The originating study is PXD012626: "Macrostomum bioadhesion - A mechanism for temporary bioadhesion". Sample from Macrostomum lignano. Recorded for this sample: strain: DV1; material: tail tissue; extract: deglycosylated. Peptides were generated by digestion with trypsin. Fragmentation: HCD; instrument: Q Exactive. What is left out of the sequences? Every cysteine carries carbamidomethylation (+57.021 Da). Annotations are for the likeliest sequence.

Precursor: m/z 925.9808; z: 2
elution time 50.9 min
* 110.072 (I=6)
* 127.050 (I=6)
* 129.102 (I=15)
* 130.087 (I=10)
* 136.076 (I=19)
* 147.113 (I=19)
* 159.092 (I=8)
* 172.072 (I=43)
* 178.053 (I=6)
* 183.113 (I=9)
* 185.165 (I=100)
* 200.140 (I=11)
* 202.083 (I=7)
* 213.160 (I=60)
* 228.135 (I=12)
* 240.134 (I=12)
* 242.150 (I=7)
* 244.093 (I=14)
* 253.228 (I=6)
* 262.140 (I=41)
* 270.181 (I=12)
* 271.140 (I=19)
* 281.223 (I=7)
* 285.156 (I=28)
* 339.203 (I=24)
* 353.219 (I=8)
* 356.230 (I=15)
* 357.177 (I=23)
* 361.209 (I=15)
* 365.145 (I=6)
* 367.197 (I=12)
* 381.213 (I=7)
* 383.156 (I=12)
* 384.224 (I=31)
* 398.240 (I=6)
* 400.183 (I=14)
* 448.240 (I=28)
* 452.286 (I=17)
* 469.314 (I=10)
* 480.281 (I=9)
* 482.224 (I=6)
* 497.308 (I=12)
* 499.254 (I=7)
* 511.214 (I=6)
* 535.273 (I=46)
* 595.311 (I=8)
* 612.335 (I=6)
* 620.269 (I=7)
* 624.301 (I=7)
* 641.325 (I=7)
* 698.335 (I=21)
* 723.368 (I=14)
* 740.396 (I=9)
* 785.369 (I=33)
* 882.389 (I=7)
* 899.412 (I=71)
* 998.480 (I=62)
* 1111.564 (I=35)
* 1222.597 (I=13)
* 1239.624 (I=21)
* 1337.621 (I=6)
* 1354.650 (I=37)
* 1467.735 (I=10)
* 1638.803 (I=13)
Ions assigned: 147.113 is y1; 262.140 is y2; 361.209 is y3; 448.240 is y4; 535.273 is y5; 698.335 is y6; 785.369 is y7; 899.412 is y8; 998.480 is y9; 1111.564 is y10; 1239.624 is y11; 1354.650 is y12; 1467.735 is y13; 1638.803 is y15; 213.160 is b2; 270.181 is b3; 384.224 is b4; 497.308 is b5; 612.335 is b6; 740.396 is b7; 129.102 is y1-H2O; 130.087 is y1-NH3; 882.389 is y8-NH3; 1222.597 is y11-NH3; 1337.621 is y12-NH3; 367.197 is b4-NH3; 480.281 is b5-NH3; 595.311 is b6-NH3; 723.368 is b7-NH3; 185.165 is a2; 356.230 is a4; 469.314 is a5; 172.072 is internal GN; 200.140 is internal NL-CO; 202.083 is internal NS; 228.135 is internal NL; 242.150 is internal QL; 244.093 is internal DQ; 271.140 is internal VGN; 285.156 is internal GNL; 357.177 is internal LDQ; 365.145 is internal NSY; 400.183 is internal GNLD; 136.076 is immonium Y
Proposed peptide: LVGNLDQLVNSYSSVN[+0.9840]K
Confidence: confident
Molecular formula: C80H131N21O29 | Calculated mass: 1849.9422 Da | Precursor error: +2.6 ppm | Intensity explained: 85% | Bonds covered: 15 of 16 | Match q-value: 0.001 | Observed mass: 1849.947 Da | Order taken from the database: L1-V2